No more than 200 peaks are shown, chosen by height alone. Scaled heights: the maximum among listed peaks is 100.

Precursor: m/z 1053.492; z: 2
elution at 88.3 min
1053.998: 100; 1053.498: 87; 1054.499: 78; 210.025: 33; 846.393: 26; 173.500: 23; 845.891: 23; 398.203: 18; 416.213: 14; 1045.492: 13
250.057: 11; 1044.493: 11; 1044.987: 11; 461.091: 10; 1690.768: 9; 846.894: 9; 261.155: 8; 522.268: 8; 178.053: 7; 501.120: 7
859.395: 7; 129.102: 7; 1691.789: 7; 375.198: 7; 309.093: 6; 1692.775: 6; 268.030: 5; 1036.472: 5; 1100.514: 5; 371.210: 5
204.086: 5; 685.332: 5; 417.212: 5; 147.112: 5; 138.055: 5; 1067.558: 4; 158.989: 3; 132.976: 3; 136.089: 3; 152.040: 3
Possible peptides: {"KGETPPSGTSSAFSSYFNNK": 0.90}
Modifications: none
Chemical formula: C92H136N24O33
Source protein: Disabled homolog 2 (Dab2, P98078)
Location: 668-687
Organism: Mus musculus
Order not fixed by the main ion series: K1-T4, P5-A12
Ion assignments: y1-H2O = 129.102, y1 = 147.112, y2 = 261.155, y3 = 375.198, b4-H2O = 398.203, b4 = 416.213, y4 = 522.268, y5 = 685.332, y16 2+ = 845.891, y16 2+ isotope = 846.393, y16 2+ 2nd isotope = 846.894, y7 = 859.395, p-H2O 2+ = 1044.493, p-H2O 2+ isotope = 1044.987, p-H2O 2+ 2nd isotope = 1045.492, p 2+ = 1053.498, p 2+ isotope = 1053.998, p 2+ 2nd isotope = 1054.499, b12 = 1100.514, y16 = 1690.768

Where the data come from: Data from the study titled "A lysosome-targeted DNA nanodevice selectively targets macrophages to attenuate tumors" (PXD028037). Species sampled: Mus musculus. Enzymatic digestion was performed using trypsin. The spectra come from Orbitrap Fusion Lumos, and fragmentation was by HCD.